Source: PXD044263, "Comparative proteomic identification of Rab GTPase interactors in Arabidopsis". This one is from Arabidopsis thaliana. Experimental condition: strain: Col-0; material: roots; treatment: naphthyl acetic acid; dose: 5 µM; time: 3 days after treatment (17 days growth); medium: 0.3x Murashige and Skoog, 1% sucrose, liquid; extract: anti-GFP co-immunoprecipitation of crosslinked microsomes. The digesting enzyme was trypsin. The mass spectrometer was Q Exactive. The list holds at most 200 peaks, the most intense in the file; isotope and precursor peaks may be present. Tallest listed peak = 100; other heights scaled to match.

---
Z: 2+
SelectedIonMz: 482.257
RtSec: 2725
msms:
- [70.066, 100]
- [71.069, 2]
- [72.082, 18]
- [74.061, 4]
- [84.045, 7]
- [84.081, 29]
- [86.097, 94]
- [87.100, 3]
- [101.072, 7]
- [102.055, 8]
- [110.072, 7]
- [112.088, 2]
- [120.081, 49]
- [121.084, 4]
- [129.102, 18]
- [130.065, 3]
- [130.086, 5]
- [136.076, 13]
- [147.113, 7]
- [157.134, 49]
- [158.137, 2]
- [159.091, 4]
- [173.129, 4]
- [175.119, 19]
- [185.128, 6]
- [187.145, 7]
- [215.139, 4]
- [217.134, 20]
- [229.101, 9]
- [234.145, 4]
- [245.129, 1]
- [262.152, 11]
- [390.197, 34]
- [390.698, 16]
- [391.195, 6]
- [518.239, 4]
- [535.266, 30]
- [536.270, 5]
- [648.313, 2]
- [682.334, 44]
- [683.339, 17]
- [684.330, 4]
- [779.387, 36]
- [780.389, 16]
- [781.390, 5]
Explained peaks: 175.119 -> y1, 262.152 -> y2, 535.266 -> y4, 682.334 -> y5, 779.387 -> y6, 390.197 -> y6^2, 185.128 -> b2, 245.129 -> y2-NH3, 518.239 -> y4-NH3, 157.134 -> a2, 70.066 -> immonium P, 86.097 -> immonium L/I, 112.088 -> immonium R-NH3, 120.081 -> immonium F, 159.091 -> immonium W, 71.069 -> immonium P+i, 87.100 -> immonium L/I+i, 121.084 -> immonium F+i, 158.137 -> a2+i, 390.698 -> y6^2+i, 536.270 -> y4+i, 683.339 -> y5+i, 780.389 -> y6+i, 781.390 -> y6+2i
Candidate: LAPFSWSR (near certain)
Modified residues: none
Molecular formula: C46H66N12O11
Calculated mass: 962.4974 Da
Matched intensity: 75%
Bond coverage: 5 of 7
From protein: (thale cress) hypothetical protein (AT9943_LOCUS12570, A0A7G2EPT8)
Protein's organism: Arabidopsis thaliana
Precursor neutral mass: 962.499 Da